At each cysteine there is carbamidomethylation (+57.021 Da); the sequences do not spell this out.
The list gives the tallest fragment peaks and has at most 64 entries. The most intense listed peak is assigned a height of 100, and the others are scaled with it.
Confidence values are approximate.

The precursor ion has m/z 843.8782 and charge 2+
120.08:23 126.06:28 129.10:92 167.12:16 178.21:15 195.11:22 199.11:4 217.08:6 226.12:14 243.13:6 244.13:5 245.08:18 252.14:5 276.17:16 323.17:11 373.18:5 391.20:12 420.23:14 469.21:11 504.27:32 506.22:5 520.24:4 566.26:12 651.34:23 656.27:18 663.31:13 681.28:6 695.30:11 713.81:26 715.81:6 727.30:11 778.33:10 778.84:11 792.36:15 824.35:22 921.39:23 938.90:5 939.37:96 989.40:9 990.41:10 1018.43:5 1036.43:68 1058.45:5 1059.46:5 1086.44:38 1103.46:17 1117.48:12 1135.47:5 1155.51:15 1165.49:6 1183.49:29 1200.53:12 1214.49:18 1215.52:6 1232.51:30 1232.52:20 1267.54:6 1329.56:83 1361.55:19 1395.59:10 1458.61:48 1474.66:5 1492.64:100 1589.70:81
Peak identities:
y(4): 504.27
y(5) +F: 651.34
y(11): 1267.54
y(13) +GA: 1395.59
y(14) +P: 1492.64
y(15) +P: 1589.70
b(2) +PP: 195.11
b(5) +PGA: 420.23
b(8) +GGE: 663.31
b(9) +E: 792.36
b(10) +E: 921.39
b(11) +D: 1036.43
b(12) +F: 1183.49
b(14)²⁺ +KD: 713.81
b(15)²⁺ +E: 778.33
y(2)-H2O: 243.13
y(9)-H2O: 1135.47
y(14)-H2O: 1474.66
b(11)-H2O: 1018.43
b(12)-H2O: 1165.49
a(2): 167.12
int. ED-CO: 217.08
int. PGA: 226.12
int. KD: 244.13
int. ED: 245.08
int. PPG: 252.14
int. FK: 276.17
int. PPGA: 323.17
int. DFK: 391.20
int. PGAGGE: 469.21
int. DFKD: 506.22
int. EDFK: 520.24
immonium F: 120.08
b(15)²⁺ 13C: 778.84
Peptide: PPPGAGGEEEDFKDEL (0.99)
Chemical formula: C73H107N17O29
Monoisotopic mass: 1685.7421 Da
Bond coverage: 11 of 15
Cleavage: one end was not made by the enzyme
Residues the ladder does not order: G4-A5, G6-E8, K13-D14

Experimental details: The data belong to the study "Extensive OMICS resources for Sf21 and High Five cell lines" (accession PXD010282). Species listed for the study: Spodoptera frugiperda and Trichoplusia ni. Conditions of this sample: strain: High Five; material: cells; extract: tryptic peptides, high pH reversed-phase prefractionated; method: MaxQuant Andromeda peak list, HCD FTMS. Proteolysis: trypsin. Processing: isotope clusters collapsed and converted to charge 1; other peaks left as measured.